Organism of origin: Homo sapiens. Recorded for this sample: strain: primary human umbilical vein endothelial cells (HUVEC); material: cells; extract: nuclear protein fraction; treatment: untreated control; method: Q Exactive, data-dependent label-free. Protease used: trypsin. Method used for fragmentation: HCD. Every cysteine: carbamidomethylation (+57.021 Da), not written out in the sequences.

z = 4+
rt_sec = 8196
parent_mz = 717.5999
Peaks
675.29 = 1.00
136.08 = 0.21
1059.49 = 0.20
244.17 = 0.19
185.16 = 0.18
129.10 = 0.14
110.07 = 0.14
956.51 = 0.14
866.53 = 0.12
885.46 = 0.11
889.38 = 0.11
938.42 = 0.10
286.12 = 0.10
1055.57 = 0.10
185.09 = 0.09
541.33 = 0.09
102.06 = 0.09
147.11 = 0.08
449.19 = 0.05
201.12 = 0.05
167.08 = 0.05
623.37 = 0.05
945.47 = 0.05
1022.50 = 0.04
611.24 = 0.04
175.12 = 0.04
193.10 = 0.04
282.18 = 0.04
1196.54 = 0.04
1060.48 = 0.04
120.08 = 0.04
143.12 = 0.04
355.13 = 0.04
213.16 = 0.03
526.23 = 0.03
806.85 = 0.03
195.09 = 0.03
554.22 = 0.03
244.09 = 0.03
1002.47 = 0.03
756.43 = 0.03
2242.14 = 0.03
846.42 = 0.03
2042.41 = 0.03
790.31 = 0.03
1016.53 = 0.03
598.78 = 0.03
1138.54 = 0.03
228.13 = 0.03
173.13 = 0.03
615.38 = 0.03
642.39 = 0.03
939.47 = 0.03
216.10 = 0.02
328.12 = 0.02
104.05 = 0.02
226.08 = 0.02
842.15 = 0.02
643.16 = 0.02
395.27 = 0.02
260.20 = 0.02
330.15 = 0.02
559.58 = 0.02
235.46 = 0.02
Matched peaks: 175.12 = y1 +R; 449.19 = y3 +NC; 675.29 = y5 +PE; 790.31 = y6 +D; 889.38 = y7 +V; 1002.47 = y8 +I; 1059.49 = y9 +G; 1196.54 = y10 +H; 598.78 = y10++; 806.85 = y14++; 541.33 = b5; 756.43 = b7 +TN; 885.46 = b8 +E; 956.51 = b9 +A; 1055.57 = b10 +V; 167.08 = internal SP-H2O; 173.13 = internal LS-CO; 185.09 = internal SP; 185.16 = internal VL-CO; 195.09 = internal HG; 201.12 = internal LS; 213.16 = internal VL; 216.10 = internal TN; 226.08 = internal NE-H2O; 244.09 = internal NE; 286.12 = internal PGM; 554.22 = internal PGMMH; 611.24 = internal PGMMHG; 102.06 = E immonium; 104.05 = M immonium; 110.07 = H immonium
Proposed sequence: KEGLLTNEAVLSPGMMHGIVDPENCR - confident
Precursor mass error: -2.5 ppm; Bond coverage: 14 of 25; Protein match: Microtubule-actin cross-linking factor 1, isoforms 1/2/3/4/5 (MACF1, Q9UPN3); Species: Homo sapiens; Order not fixed by the main ion series: K1-L5, T6-N7, L11-S12, P13-M16, P22-E23, N24-C25